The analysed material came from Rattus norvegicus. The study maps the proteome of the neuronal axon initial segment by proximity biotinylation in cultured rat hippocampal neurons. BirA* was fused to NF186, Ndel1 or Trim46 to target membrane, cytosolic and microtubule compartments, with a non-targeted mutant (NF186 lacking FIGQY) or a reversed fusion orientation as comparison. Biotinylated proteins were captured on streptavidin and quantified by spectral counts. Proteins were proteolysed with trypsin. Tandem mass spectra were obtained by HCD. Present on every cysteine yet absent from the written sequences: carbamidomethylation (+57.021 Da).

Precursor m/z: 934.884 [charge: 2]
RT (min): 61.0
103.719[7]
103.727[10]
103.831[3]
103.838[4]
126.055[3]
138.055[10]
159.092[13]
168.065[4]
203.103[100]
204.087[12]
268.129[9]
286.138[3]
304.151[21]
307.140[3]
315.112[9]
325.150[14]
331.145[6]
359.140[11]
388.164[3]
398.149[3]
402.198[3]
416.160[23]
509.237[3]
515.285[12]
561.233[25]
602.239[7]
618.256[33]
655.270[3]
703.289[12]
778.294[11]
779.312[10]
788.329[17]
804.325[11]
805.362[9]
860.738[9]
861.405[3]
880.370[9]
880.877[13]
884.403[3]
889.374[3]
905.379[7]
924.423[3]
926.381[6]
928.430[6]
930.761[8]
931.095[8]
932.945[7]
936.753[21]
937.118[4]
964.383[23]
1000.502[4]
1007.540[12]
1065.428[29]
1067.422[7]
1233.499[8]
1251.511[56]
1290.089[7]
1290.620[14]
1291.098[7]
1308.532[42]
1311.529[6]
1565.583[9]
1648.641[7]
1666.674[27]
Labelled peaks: y2 +PS = 203.103, y3 +T = 304.151, y5 +PC = 561.233, y6 +G = 618.256, y7 +W = 804.325, y8 +T = 905.379, b4 = 402.198, b7 +CSE = 778.294, b8 +W = 964.383, b9 +T = 1065.428, b10 +W = 1251.511, b11 +G = 1308.532, b12^2 +P = 703.289, b14 +CT = 1666.674, y3-H2O = 286.138, b10-H2O = 1233.499, b14-H2O = 1648.641, precursor-NH3^2 = 926.381, GPC internal = 315.112, PCT internal = 359.140, GPCT internal = 416.160, W immonium = 159.092
First choice: KGSECSEWTWGPCTPS
Assignment confidence: 0.99
PTMs: only the fixed ones; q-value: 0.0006; Termini: one end was not made by the enzyme